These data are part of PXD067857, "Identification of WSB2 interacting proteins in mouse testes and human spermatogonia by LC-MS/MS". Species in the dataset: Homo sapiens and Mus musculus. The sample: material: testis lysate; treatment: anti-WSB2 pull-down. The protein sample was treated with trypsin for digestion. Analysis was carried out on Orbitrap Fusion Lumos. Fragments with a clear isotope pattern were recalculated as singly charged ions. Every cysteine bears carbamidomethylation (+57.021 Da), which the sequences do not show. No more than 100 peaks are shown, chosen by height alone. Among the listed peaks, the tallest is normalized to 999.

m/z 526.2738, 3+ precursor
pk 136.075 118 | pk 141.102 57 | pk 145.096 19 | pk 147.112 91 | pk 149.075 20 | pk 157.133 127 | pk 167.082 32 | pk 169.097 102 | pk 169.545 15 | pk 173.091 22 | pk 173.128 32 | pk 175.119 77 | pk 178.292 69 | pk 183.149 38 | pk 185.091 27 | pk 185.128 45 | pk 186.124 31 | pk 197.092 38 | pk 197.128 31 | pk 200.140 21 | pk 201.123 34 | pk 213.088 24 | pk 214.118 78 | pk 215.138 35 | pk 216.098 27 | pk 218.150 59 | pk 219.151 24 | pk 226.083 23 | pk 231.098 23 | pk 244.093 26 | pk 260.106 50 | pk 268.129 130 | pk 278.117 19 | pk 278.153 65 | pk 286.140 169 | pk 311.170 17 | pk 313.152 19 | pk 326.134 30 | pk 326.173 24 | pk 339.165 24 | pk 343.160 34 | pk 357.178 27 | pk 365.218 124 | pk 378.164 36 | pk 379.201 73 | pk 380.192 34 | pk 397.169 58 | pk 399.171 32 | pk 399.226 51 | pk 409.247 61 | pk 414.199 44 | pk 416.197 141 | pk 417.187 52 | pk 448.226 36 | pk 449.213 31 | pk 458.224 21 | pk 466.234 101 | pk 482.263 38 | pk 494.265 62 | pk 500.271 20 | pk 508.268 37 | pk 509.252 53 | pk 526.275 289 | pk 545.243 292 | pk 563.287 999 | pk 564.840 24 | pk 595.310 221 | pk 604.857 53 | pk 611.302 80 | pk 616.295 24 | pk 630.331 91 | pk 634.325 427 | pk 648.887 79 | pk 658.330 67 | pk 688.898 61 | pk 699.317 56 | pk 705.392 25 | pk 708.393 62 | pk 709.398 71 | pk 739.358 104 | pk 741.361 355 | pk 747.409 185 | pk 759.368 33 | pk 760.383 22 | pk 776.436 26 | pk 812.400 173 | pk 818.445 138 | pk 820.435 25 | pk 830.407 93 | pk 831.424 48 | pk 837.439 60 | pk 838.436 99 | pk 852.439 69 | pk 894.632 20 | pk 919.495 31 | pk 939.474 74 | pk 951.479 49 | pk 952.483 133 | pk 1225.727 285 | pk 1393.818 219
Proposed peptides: {"MQK[Formyl]EITALAPSTMK": "fair, 80%", "[Formyl]-MQKEITALAPSTMK": "speculative, 10%"}
Precursor neutral mass: 1575.800 Da
Labelled peaks (best match):
* 141.102 = int. AP-CO
* 145.096 = int. TA-CO
* 147.112 = y1
* 157.133 = int. AL-CO
* 167.082 = int. PS-H2O
* 169.097 = int. AP
* 173.091 = int. TA
* 185.091 = int. PS
* 185.128 = int. AL
* 197.128 = int. IT-H2O
* 215.138 = int. IT
* 260.106 = b2
* 268.129 = int. K[Formyl]E-H2O
* 278.153 = y2
* 286.140 = int. K[Formyl]E
* 357.178 = int. APST
* 379.201 = y3
* 380.192 = b6^2
* 399.171 = b3-NH3
* 399.226 = int. K[Formyl]EI
* 414.199 = int. QK[Formyl]E
* 416.197 = b3
* 448.226 = y4-H2O
* 466.234 = y4
* 500.271 = int. K[Formyl]EIT
* 526.275 = p^3
* 545.243 = b4
* 563.287 = y5
* 630.331 = a5
* 634.325 = y6
* 658.330 = b5
* 741.361 = b6-H2O
* 747.409 = y7
* 759.368 = b6
* 812.400 = b7-H2O
* 818.445 = y8
* 830.407 = b7
* 919.495 = y9